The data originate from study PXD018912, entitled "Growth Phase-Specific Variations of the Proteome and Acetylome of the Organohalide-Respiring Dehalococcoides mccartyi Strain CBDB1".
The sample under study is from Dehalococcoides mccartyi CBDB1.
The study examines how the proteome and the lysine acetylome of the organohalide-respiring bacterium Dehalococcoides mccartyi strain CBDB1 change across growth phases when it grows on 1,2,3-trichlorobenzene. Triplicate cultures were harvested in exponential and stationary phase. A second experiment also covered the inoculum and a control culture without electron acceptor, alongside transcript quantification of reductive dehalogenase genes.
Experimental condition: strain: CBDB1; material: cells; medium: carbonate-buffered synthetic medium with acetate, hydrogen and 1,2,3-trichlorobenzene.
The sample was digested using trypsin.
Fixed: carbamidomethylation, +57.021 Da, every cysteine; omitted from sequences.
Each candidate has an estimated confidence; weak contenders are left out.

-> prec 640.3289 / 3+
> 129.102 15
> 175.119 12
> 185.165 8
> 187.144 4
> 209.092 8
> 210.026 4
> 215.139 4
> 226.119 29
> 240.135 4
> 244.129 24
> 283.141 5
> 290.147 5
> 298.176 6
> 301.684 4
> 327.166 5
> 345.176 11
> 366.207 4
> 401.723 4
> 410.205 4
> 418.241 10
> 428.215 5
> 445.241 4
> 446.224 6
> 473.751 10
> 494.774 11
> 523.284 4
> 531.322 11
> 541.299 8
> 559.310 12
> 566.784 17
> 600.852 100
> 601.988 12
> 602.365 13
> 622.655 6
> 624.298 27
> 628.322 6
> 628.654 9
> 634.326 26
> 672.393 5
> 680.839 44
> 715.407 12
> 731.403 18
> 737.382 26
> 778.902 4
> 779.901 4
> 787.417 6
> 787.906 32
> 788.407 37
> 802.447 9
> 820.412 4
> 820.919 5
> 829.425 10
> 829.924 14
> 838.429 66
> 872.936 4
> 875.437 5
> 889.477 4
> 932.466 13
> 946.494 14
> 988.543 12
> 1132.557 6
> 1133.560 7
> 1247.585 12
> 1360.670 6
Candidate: DKTTIIDGEGSAEAIKDR - 0.99
Mods: none; Formula: C79H135N23O32; Monoisotopic mass: 1917.9643 Da; Precursor error: +0.3 ppm; Explained intensity: 71%; Bonds covered: 16 of 17; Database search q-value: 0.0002; Source protein: Chaperonin GroEL (groEL, Q3ZYW8); Organism: Dehalococcoides mccartyi; Residues the ladder does not order: G8-E9
What each peak is:
> 129.102 15 ?
> 175.119 12 y1
> 185.165 8 ?
> 187.144 4 internal TI-CO
> 209.092 8 ?
> 210.026 4 ?
> 215.139 4 internal TI
> 226.119 29 b2-H2O
> 240.135 4 ?
> 244.129 24 b2
> 283.141 5 ?
> 290.147 5 y2
> 298.176 6 ?
> 301.684 4 y5(2+)
> 327.166 5 b3-H2O
> 345.176 11 b3
> 366.207 4 y6(2+)
> 401.723 4 y7(2+)
> 410.205 4 ?
> 418.241 10 y3
> 428.215 5 b4-H2O
> 445.241 4 y8(2+)
> 446.224 6 b4
> 473.751 10 y9(2+)
> 494.774 11 ?
> 523.284 4 ?
> 531.322 11 y4
> 541.299 8 b5-H2O
> 559.310 12 b5
> 566.784 17 y11(2+)
> 600.852 100 ?
> 601.988 12 y17(3+)
> 602.365 13 y5
> 622.655 6 ?
> 624.298 27 y12(2+)
> 628.322 6 ?
> 628.654 9 ?
> 634.326 26 parent-H2O(3+)
> 672.393 5 b6
> 680.839 44 y13(2+)
> 715.407 12 ?
> 731.403 18 y6
> 737.382 26 y14(2+)
> 778.902 4 y15-H2O(2+)
> 779.901 4 ?
> 787.417 6 b7
> 787.906 32 y15(2+)
> 788.407 37 y15(2+) iso1
> 802.447 9 y7
> 820.412 4 ?
> 820.919 5 ?
> 829.425 10 y16-H2O(2+)
> 829.924 14 y16-H2O(2+) iso1
> 838.429 66 y16(2+)
> 872.936 4 b17(2+)
> 875.437 5 ?
> 889.477 4 y8
> 932.466 13 ?
> 946.494 14 y9
> 988.543 12 ?
> 1132.557 6 y11
> 1133.560 7 y11 iso1
> 1247.585 12 y12
> 1360.670 6 y13